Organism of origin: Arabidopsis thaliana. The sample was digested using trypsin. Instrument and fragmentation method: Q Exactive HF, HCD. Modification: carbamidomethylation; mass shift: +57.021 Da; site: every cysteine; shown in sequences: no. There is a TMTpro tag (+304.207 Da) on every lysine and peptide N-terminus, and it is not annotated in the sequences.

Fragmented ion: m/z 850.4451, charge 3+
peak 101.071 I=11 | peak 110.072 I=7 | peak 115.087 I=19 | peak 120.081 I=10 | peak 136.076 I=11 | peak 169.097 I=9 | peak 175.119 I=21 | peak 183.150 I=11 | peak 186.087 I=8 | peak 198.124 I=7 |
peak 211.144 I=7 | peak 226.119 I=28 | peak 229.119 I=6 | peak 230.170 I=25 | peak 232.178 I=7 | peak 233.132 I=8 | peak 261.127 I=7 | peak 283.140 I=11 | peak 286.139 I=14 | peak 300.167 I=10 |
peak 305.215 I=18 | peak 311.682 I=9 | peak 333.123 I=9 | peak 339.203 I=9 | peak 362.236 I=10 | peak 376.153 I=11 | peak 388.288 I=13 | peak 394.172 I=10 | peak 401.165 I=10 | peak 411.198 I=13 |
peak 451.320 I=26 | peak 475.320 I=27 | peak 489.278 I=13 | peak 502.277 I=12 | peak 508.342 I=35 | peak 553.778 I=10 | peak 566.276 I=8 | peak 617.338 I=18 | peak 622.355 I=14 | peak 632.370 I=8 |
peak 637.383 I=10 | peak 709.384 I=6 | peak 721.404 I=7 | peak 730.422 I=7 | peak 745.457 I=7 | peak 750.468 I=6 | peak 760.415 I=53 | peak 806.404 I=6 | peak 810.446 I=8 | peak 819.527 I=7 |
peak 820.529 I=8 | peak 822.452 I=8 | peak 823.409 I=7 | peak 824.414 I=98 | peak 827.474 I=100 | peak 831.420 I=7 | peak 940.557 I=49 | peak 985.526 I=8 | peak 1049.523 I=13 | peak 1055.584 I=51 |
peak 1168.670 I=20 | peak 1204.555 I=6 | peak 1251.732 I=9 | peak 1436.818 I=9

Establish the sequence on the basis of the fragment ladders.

The precursor at m/z 850.4451 with charge 3+ has a neutral mass of 2548.313 Da.

y ladder, read from the C-terminal end, beginning with water plus a proton (19.018):
y1 175.119: +156.101 = R
y 489.278: +314.159 = a gap of unknown composition
y 617.338: +128.060 = Q
y 730.422: +113.084 = L/I
y 827.474: +97.052 = P
y 940.557: +113.083 = L/I
y 1055.584: +115.027 = D
y 1168.670: +113.086 = L/I
Interval from the last y ion to the full peptide (MH+): 1380.65 = a gap of unknown composition

The b-ion series, read from the N-terminus, with a start of 1.007 (one proton):
b1 362.236: +361.229 = G with the terminal +304.21
b2 475.320: +113.084 = L/I
b3 622.355: +147.035 = M(+15.99)
b4 709.384: +87.029 = S
b5 824.414: +115.030 = D
b7 1049.523: +225.109 = a gap that fits P + Q (order open)

Joining the ladders at b 1049.523 and y 1168.670: 332.14 = a gap of unknown composition

These steps get as far as GLM[Oxidation]SD{225.109}{332.14}LDLPLQ{314.159}R, leaving the gaps open. Any L could be I.

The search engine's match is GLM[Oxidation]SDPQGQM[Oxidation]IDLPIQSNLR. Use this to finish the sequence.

The gap of 225.109 is PQ, calculated 225.111.
The gap of 332.14 is GQM[Oxidation], calculated 332.115.
The gap of 314.159 is SNL, calculated 314.159.
The peptide's calculated mass is 2548.295 Da.

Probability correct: 90%
Marked peaks:
- 101.071: imm. Q
- 175.119: y1+
- 183.150: int LP-CO
- 186.087: int QG
- 198.124: int PQ-CO
- 211.144: int LP
- 226.119: int PQ
- 229.119: int ID
- 233.132: int LM[Oxidation]-CO
- 261.127: int LM[Oxidation]
- 283.140: int PQG
- 300.167: y5-H2O++
- 305.215: intact tag
- 333.123: int GQM[Oxidation]
- 339.203: int PIQ
- 362.236: b1+
- 376.153: int M[Oxidation]ID
- 411.198: int PQGQ
- 475.320: b2+
- 489.278: y4+
- 617.338: y5+
- 622.355: b3+
- 709.384: b4+
- 730.422: y6+
- 760.415: b5-CH4SO+
- 806.404: b5-H2O+
- 810.446: y7-NH3+
- 824.414: b5+
- 827.474: y7+
- 940.557: y8+
- 985.526: b7-CH4SO+
- 1049.523: b7+
- 1055.584: y9+
- 1168.670: y10+